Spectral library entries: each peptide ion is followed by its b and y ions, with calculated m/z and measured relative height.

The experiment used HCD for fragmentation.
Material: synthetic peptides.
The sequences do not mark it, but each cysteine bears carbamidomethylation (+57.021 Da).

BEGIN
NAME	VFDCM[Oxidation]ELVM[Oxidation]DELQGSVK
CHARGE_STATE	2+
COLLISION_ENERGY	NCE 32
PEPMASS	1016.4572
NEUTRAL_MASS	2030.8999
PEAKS
1022.482 1.000 = y_9
390.235 0.977 = y_4
1121.551 0.891 = y_10
875.447 0.548 = y_8
518.293 0.522 = y_5
1234.635 0.434 = y_11
631.377 0.418 = y_6
362.171 0.369 = b_3
760.420 0.356 = y_7
247.144 0.307 = b_2
147.113 0.252 = y_1
911.364 0.229 = b_7
1363.677 0.223 = y_12
333.213 0.210 = y_3
798.280 0.210 = b_6
246.181 0.193 = y_2
522.202 0.124 = b_4
1010.432 0.089 = b_8
669.237 0.083 = b_5
1510.713 0.063 = y_13
682.342 0.036 = y_12^2+
835.875 0.033 = y_14^2+
END

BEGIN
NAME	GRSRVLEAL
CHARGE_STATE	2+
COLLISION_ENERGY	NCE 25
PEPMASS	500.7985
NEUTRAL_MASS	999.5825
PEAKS
399.733 1.000 = b_7^2+
435.251 0.448 = b_8^2+
203.139 0.334 = y_2
132.102 0.297 = y_1
787.467 0.134 = y_7
214.130 0.094 = b_2
335.211 0.085 = b_6^2+
229.135 0.046 = b_4^2+
457.263 0.046 = b_4
278.669 0.045 = b_5^2+
332.182 0.040 = y_3
301.162 0.023 = b_3
END

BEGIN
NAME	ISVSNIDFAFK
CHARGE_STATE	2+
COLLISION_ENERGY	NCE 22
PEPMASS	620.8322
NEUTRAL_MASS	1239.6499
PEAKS
941.473 1.000 = y_8
1040.541 0.643 = y_9
1127.573 0.553 = y_10
201.123 0.452 = b_2
520.774 0.350 = y_9^2+
627.314 0.317 = y_5
854.441 0.298 = y_7
740.398 0.173 = y_6
512.287 0.094 = y_4
564.290 0.092 = y_10^2+
147.113 0.082 = y_1
387.224 0.080 = b_4
294.181 0.077 = y_2
300.192 0.064 = b_3
365.218 0.057 = y_3
501.267 0.039 = b_5
614.351 0.028 = b_6
729.378 0.026 = b_7
947.483 0.026 = b_9
1094.552 0.021 = b_10
471.240 0.020 = y_8^2+
876.446 0.009 = b_8
END

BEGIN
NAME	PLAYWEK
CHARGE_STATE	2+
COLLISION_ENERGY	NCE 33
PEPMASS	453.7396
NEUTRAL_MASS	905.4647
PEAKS
696.335 1.000 = y_5
809.419 0.690 = y_6
211.144 0.499 = b_2
462.235 0.481 = y_3
147.113 0.374 = y_1
625.298 0.301 = y_4
276.155 0.285 = y_2
282.181 0.234 = b_3
445.245 0.123 = b_4
631.324 0.046 = b_5
760.366 0.039 = b_6
END

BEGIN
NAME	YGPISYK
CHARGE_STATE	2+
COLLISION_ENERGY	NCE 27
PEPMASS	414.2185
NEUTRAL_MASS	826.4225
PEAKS
304.176 1.000 = y_5^2+
664.366 0.628 = y_6
607.345 0.480 = y_5
397.208 0.360 = y_3
221.092 0.239 = b_2
510.292 0.140 = y_4
310.176 0.094 = y_2
147.113 0.094 = y_1
332.687 0.046 = y_6^2+
318.145 0.021 = b_3
518.261 0.020 = b_5
431.229 0.006 = b_4
681.324 0.002 = b_6
END

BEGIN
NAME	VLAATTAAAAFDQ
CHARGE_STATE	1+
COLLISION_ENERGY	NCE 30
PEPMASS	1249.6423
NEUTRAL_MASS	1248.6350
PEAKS
699.404 1.000 = b_8
628.366 0.866 = b_7
770.441 0.782 = b_9
262.103 0.593 = y_2
355.234 0.552 = b_4
284.197 0.549 = b_3
557.329 0.455 = b_6
409.172 0.438 = y_3
841.478 0.403 = b_10
147.076 0.360 = y_1
551.246 0.336 = y_5
456.282 0.291 = b_5
480.209 0.267 = y_4
213.160 0.237 = b_2
622.283 0.224 = y_6
END